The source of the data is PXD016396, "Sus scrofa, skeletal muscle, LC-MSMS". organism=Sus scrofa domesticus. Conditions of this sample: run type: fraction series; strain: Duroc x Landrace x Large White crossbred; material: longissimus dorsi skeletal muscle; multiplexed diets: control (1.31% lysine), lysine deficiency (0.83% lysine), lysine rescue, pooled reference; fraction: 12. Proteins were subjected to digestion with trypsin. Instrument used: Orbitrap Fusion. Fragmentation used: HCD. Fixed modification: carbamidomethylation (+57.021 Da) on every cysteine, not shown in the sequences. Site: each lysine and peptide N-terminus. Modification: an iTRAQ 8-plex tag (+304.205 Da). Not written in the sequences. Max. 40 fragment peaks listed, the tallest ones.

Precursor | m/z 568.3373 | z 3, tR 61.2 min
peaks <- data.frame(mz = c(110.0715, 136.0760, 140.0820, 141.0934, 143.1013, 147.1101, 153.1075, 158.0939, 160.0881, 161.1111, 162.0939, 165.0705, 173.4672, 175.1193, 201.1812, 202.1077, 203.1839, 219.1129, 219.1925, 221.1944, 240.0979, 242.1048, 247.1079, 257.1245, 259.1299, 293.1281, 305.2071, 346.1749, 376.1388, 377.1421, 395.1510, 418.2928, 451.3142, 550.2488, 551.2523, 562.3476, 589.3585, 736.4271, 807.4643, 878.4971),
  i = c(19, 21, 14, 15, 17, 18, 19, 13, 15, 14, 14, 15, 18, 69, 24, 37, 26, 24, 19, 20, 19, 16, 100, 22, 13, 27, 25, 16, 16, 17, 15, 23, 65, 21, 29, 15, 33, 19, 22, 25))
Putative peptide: LGNFAAFVQK
Est. probability: 99%
PTMs: only the fixed ones; Theoretical neutral mass: 1702.0027 Da; Share of listed intensity explained: 21%; Bond coverage: 6 of 9; Order not shown by the fragments: G2-N3, F7-Q9
Fragment assignments: y1 (451.3142); b1 (418.2928); b3 (589.3585); b4 (736.4271); b5 (807.4643); b6 (878.4971); y2-NH3 (562.3476)